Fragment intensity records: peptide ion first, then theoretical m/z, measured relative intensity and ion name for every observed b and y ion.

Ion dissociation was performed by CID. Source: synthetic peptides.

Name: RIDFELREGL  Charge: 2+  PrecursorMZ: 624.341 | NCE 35
189.123;11 [y2]
270.192;68 [b2]
385.219;954 [b3]
465.761;284 [b7++]
474.267;114 [y4]
530.283;204 [b8++]
532.288;102 [b4]
546.290;34 [y9++]
558.793;125 [b9++]
587.351;999 [y5]
661.330;795 [b5]
716.394;45 [y6]
774.414;159 [b6]
863.462;988 [y7]
978.489;125 [y8]
1091.573;114 [y9]

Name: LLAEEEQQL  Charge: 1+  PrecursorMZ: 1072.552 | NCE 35
388.219;30 [y3]
427.255;30 [b4]
517.262;10 [y4]
556.298;70 [b5]
646.304;50 [y5]
685.340;120 [b6]
775.347;40 [y6]
813.399;400 [b7]
846.384;120 [y7]
941.457;999 [b8]
959.468;50 [y8]

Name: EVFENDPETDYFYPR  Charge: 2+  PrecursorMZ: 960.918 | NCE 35
272.172;70 [y2]
376.187;20 [b3]
435.235;230 [y3]
505.229;40 [b4]
545.746;10 [y8++]
582.303;140 [y4]
619.272;70 [b5]
651.786;10 [y10++]
734.299;230 [b6]
745.367;270 [y5]
773.328;30 [y12++]
831.352;20 [b7]
846.862;420 [y13++]
860.394;180 [y6]
896.397;20 [y14++]
1061.442;40 [b9]
1090.484;60 [y8]
1176.469;90 [b10]
1187.537;999 [y9]
1302.564;250 [y10]
1339.532;100 [b11]
1416.607;190 [y11]
1486.601;220 [b12]
1545.649;100 [y12]
1649.664;350 [b13]
1692.718;30 [y13]
1746.717;30 [b14]

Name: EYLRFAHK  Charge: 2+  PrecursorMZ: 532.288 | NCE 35
284.172;111 [y2]
293.113;55 [b2]
329.693;19 [y5++]
355.209;19 [y3]
386.235;55 [y6++]
459.235;999 [b7++]
467.767;389 [y7++]
502.277;111 [y4]
562.298;130 [b4]
658.378;74 [y5]
709.367;37 [b5]
771.462;130 [y6]
780.404;407 [b6]
917.463;906 [b7]

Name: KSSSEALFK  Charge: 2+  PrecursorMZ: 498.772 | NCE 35
147.113;30 [y1]
216.134;30 [b2]
239.655;20 [y4++]
294.181;70 [y2]
303.166;60 [b3]
304.176;50 [y5++]
347.692;10 [y6++]
352.185;10 [b7++]
390.198;140 [b4]
391.208;40 [y7++]
407.265;30 [y3]
425.719;40 [b8++]
434.724;160 [y8++]
478.302;120 [y4]
519.241;40 [b5]
590.278;40 [b6]
607.345;40 [y5]
694.377;90 [y6]
703.362;120 [b7]
781.409;230 [y7]
850.430;260 [b8]
868.441;999 [y8]

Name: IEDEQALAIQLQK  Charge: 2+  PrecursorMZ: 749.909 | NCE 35
243.134;50 [b2]
275.171;70 [y2]
358.161;70 [b3]
388.255;260 [y3]
487.203;90 [b4]
516.314;959 [y4]
571.332;60 [y10++]
615.262;160 [b5]
628.846;100 [y11++]
629.398;769 [y5]
686.299;330 [b6]
693.367;60 [y12++]
700.435;999 [y6]
799.383;420 [b7]
813.519;549 [y7]
870.420;539 [b8]
884.556;450 [y8]
983.504;869 [b9]
1012.615;190 [y9]
1111.563;230 [b10]
1141.658;90 [y10]
1224.647;190 [b11]
1256.684;220 [y11]
1352.706;220 [b12]

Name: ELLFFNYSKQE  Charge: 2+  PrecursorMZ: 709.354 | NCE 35
243.134;189 [b2]
276.119;243 [y2]
356.218;216 [b3]
384.680;54 [y6++]
404.214;324 [y3]
458.214;81 [y7++]
491.246;405 [y4]
503.286;189 [b4]
531.748;162 [y8++]
571.798;162 [b9++]
588.290;189 [y9++]
635.827;351 [b10++]
644.832;81 [y10++]
650.355;216 [b5]
654.309;459 [y5]
764.398;189 [b6]
768.352;810 [y6]
915.421;999 [y7]
927.461;243 [b7]
1014.493;486 [b8]
1062.489;675 [y8]
1142.588;810 [b9]
1175.573;243 [y9]
1270.647;216 [b10]

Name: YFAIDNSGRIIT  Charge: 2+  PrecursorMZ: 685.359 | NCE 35
233.150;20 [y2]
311.139;70 [b2]
346.234;10 [y3]
382.176;80 [b3]
495.260;50 [b4]
502.335;10 [y4]
512.746;220 [b9++]
530.293;30 [y10++]
559.356;60 [y5]
569.288;999 [b10++]
603.828;60 [y11++]
610.287;60 [b5]
625.830;509 [b11++]
646.388;50 [y6]
760.431;50 [y7]
811.362;10 [b7]
875.458;160 [y8]
988.542;60 [y9]
1024.485;120 [b9]
1059.579;110 [y10]
1137.569;340 [b10]
1250.653;20 [b11]

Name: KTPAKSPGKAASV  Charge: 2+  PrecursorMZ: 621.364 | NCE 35
230.150;90 [b2]
355.713;10 [b7++]
398.240;40 [b4]
422.748;100 [y9++]
448.272;110 [b9++]
458.267;50 [y10++]
475.287;50 [y5]
483.790;40 [b10++]
506.793;999 [y11++]
519.309;310 [b11++]
526.335;130 [b5]
532.309;40 [y6]
557.317;719 [y12++]
562.825;150 [b12++]
613.367;120 [b6]
629.362;130 [y7]
716.394;250 [y8]
767.441;20 [b8]
844.489;80 [y9]
895.536;130 [b9]
915.526;10 [y10]
966.573;20 [b10]
1012.579;669 [y11]
1113.626;60 [y12]

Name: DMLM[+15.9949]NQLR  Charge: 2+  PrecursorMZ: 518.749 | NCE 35
175.119;150 [y1]
247.075;260 [b2]
288.203;250 [y2]
339.174;30 [y5++]
360.159;170 [b3]
395.716;999 [y6++]
416.262;110 [y3]
461.236;120 [y7++]
507.194;529 [b4]
530.305;470 [y4]
621.237;70 [b5]
677.340;679 [y5]
749.296;160 [b6]
790.424;519 [y6]
862.380;180 [b7]